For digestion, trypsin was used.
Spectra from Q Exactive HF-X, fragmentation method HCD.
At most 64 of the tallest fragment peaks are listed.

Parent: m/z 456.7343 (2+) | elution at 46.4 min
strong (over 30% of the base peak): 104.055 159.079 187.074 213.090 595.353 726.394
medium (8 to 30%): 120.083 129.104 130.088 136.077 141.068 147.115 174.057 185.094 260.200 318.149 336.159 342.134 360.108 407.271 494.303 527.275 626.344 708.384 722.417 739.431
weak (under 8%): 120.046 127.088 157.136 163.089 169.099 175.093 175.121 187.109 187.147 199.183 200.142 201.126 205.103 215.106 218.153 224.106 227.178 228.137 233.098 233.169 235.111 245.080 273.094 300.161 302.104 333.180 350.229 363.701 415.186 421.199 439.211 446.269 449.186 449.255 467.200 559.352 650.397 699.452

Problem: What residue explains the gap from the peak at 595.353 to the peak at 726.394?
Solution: Here the gap is 131.041, a match for methionine (M) with its residue mass of 131.040.

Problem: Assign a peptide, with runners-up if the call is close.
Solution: DAMTSFIK
P(correct): 99%

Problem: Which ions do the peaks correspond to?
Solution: 159.08 (a2), 595.35 (y5), 726.39 (y6), 104.06 (Imm-M), 187.07 (b2), 494.30 (y4), 147.12 (y1), 120.08 (Imm-F), 260.20 (y2), 336.16 (internal TSF), 318.15 (internal TSF-H2O), 129.10 (y1-H2O), 130.09 (y1-NH3), 708.38 (y6-H2O), 407.27 (y3), 233.10 (internal MT), 467.20 (internal MTSF), 235.11 (internal SF), 363.70 (y6++), 205.10 (internal MT-CO)

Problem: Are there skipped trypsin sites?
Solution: Missed cleavages: none.

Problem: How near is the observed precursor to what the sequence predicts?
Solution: Error in ppm: +12.9 (calculated m/z 456.7284).

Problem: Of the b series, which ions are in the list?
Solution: b2.